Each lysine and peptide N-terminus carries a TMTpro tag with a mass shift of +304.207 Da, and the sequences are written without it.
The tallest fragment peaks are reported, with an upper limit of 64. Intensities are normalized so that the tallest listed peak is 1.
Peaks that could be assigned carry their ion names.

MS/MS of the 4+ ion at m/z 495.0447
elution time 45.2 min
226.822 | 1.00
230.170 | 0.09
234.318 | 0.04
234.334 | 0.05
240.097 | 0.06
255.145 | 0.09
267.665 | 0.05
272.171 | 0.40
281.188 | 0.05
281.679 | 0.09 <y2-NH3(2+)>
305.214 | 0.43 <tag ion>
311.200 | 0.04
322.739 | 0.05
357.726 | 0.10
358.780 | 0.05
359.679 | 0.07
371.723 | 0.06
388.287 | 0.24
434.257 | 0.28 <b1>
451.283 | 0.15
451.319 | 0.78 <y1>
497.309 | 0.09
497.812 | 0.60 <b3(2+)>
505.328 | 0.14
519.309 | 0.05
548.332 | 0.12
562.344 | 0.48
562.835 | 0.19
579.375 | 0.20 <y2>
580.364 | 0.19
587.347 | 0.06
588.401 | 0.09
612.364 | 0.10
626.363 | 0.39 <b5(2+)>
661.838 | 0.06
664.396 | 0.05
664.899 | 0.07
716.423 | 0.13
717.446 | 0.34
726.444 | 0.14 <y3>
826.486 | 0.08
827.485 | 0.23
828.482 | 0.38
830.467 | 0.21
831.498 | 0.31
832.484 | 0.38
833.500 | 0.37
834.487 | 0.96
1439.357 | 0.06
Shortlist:
#1 EQKEQFQK, probability 99%
Modified residues: only the fixed ones | Molecular formula: C70[13C]21H148N16[15N]6O25 | Theoretical neutral mass: 1976.1513 Da | Bonds covered: 5 of 7 | Protein: Coiled coil domain-containing protein (Bd3498, Q6MHP2) | Taxon: Bdellovibrio bacteriovorus | Order not shown by the fragments: Q2-K3, E4-Q5

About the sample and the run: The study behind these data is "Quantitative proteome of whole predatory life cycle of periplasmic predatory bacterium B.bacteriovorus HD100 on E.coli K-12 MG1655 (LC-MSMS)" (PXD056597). The sample was obtained from Bdellovibrio bacteriovorus HD100. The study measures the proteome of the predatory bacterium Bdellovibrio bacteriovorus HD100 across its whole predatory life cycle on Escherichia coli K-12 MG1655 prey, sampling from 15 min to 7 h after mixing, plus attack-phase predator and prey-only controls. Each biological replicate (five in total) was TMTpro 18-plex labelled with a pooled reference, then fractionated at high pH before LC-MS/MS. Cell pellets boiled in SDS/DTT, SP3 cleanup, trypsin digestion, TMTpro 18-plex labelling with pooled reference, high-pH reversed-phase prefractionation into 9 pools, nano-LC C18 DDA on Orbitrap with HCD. The sample: strain: HD100 and K-12 MG1655; material: cell pellet; genotype: wild type; medium: Ca/HEPES buffer. Protease for the digest: trypsin. Measurements were performed with Orbitrap Fusion Lumos as the instrument.